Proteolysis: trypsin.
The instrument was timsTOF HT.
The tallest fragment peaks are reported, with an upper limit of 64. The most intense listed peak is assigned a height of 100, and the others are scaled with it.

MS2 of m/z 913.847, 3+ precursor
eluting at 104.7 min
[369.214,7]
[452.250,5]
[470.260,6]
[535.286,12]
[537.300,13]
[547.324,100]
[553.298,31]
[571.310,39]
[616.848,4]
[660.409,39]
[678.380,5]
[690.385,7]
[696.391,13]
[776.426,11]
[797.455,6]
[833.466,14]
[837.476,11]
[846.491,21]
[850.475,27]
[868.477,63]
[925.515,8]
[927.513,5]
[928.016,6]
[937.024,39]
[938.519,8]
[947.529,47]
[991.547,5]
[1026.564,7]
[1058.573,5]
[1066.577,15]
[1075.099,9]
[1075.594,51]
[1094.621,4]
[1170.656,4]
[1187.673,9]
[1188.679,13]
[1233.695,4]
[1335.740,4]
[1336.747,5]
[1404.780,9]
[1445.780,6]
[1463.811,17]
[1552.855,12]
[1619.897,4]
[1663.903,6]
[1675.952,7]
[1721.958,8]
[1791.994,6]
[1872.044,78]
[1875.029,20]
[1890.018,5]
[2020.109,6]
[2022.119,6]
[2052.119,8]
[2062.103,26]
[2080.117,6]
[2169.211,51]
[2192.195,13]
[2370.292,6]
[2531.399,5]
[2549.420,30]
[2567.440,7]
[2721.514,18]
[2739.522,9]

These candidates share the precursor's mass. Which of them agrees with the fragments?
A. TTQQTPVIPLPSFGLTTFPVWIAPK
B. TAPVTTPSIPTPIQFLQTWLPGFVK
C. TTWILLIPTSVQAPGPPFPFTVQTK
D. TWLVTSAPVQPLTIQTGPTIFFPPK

It's B: TAPVTTPSIPTPIQFLQTWLPGFVK.

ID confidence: 99%
Matched peaks:
| m/z | ion |
|---|---|
| 369.214 | b4 |
| 452.250 | b5-18 |
| 470.260 | b5 |
| 537.300 | int PTPIQ |
| 547.324 | y5 |
| 553.298 | b6-18 |
| 571.310 | b6 |
| 660.409 | y6 |
| 837.476 | y14(2+) |
| 846.491 | y7 |
| 850.475 | b9-18 |
| 868.477 | b9 |
| 927.513 | y16-18(2+) |
| 928.016 | y16-17(2+) |
| 947.529 | y8 |
| 1058.573 | y9-17 |
| 1066.577 | b11 |
| 1075.594 | y9 |
| 1170.656 | y10-18 |
| 1188.679 | y10 |
| 1335.740 | y11 |
| 1336.747 | y11 iso1 |
| 1404.780 | b14 |
| 1445.780 | y12-18 |
| 1463.811 | y12 |
| 1872.044 | y16 |
| 2052.119 | a19 |
| 2062.103 | b19-18 |
| 2080.117 | b19 |
| 2169.211 | y19 |
| 2549.420 | y23-18 |
| 2567.440 | y23 |
| 2739.522 | precursor |